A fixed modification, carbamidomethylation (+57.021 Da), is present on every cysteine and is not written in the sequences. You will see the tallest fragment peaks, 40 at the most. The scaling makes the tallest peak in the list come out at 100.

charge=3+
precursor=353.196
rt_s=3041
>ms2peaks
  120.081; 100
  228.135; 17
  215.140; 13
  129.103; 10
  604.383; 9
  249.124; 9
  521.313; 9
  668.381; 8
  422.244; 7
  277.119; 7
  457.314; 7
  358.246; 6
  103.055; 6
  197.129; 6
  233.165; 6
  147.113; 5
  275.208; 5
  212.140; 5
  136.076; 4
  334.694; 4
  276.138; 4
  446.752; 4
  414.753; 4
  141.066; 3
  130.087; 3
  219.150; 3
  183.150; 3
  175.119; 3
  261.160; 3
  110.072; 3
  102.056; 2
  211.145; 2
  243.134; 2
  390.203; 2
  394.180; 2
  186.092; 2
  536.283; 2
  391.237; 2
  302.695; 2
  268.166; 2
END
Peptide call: FELFVM(ox)KK (confidence 99%)
Modified residues: oxidation on M6; Molecular formula: C51H80N10O12S; Theoretical neutral mass: 1056.5678 Da; Intensity explained: 76%; Source protein: Lysine--tRNA ligase (KARS1, Q15046); Measured neutral mass: 1056.566 Da; Stretches of unproven order: F1-E2
Peak labels:
102.06	imm(E)
120.08	imm(F)
129.10	y(1)-H2O
130.09	y(1)-NH3
147.11	y(1)
215.14	int. EL-CO
243.13	int. EL
249.12	a(2)
261.16	y(4)^2
275.21	y(2)
276.14	int. M(ox)K
277.12	b(2)
302.70	y(5)-CH4SO^2
334.69	y(5)^2
358.25	y(3)-CH4SO
390.20	b(3)
391.24	y(6)^2
394.18	int. FVM(ox)
422.24	y(3)
446.75	y(7)-H2O^2
457.31	y(4)-CH4SO
521.31	y(4)
604.38	y(5)-CH4SO
668.38	y(5)

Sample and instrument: The sample comes from Homo sapiens. Proteins were subjected to digestion with trypsin. The technique used to fragment the peptides was HCD.